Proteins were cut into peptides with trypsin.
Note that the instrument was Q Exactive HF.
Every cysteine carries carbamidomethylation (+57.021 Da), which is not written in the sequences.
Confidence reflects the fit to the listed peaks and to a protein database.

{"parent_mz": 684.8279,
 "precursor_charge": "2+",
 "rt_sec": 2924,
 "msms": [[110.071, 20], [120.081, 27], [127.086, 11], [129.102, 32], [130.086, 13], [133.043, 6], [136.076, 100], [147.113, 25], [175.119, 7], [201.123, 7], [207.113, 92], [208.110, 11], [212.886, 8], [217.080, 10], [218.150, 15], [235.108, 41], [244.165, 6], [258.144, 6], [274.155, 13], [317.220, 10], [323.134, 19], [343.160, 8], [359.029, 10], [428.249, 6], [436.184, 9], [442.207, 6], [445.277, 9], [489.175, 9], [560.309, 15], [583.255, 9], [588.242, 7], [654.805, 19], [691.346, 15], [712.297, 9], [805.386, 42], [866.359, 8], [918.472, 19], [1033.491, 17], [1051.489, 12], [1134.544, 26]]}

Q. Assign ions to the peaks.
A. 147.113 [y1], 218.150 [y2], 317.220 [y3], 445.277 [y4], 560.309 [y5], 691.346 [y6], 805.386 [y7], 918.472 [y8], 1033.491 [y9], 1134.544 [y10], 235.108 [b2], 129.102 [y1-H2O], 130.086 [y1-NH3], 201.123 [y2-NH3], 428.249 [y4-NH3], 207.113 [a2], 217.080 [int(TD)], 343.160 [int(DIN)], 489.175 [int(NMDQ)], 136.076 [imm(Y)]

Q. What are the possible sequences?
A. AYTDINMDQVAK
Assignment confidence: near certain, 99%

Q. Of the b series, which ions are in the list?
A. b2.

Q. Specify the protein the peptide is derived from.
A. Alpha-2-macroglobulin domain-containing protein (DPMN_187017, A0A9D4DPQ8), residues 82 to 93.

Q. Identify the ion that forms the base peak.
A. The signal at m/z 136.076 is annotated imm(Y): the immonium ion of tyrosine.